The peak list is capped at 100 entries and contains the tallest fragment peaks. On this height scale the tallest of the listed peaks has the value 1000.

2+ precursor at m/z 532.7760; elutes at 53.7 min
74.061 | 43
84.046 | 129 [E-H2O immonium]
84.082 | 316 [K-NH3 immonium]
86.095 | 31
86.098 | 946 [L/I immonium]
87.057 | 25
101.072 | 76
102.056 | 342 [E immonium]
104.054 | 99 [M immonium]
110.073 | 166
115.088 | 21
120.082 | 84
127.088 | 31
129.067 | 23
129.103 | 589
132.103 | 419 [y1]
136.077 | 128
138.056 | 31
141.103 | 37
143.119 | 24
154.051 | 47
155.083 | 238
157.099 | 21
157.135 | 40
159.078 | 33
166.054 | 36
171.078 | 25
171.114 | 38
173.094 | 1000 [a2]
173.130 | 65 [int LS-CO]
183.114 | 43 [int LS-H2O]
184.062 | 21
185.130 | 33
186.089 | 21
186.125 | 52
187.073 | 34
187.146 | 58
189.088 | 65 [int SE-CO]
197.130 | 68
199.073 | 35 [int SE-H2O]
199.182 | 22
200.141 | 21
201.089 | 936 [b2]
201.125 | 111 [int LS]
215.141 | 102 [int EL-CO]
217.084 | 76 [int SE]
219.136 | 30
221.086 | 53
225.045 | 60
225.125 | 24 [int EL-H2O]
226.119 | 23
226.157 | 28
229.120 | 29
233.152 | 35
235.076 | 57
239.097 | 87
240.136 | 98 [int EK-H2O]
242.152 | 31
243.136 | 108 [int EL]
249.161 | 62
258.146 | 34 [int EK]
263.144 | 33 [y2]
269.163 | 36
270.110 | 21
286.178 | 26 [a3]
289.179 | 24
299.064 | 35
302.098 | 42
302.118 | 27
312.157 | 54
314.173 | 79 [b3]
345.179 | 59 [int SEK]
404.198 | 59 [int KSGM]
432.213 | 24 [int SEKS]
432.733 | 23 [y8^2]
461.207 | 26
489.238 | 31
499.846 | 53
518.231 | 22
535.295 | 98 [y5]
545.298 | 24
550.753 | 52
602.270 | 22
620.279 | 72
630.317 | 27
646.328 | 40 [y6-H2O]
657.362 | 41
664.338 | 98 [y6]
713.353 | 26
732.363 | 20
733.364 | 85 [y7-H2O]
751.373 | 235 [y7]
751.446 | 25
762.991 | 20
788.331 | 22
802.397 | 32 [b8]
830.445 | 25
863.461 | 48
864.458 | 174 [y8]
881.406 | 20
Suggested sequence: AELSEKSGML, 99%
PTMs: none
Molecular formula: C44H77N11O17S
Calculated monoisotopic mass: 1063.5220 Da
Mass error: +14.5 ppm
Intensity explained: 64%
Cleavages seen: 6 of 9
From protein: Nucleoprotein TPR (TPR, P12270)
Species: Homo sapiens
Observed mass: 1063.537 Da
Stretches of unproven order: A1-E2, K6-G8

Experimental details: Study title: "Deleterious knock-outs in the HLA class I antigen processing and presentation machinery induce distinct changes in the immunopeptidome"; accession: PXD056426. Sample organism: Homo sapiens. The workflow contained no protease digestion step. Note that the data were acquired on Q Exactive HF with HCD fragmentation.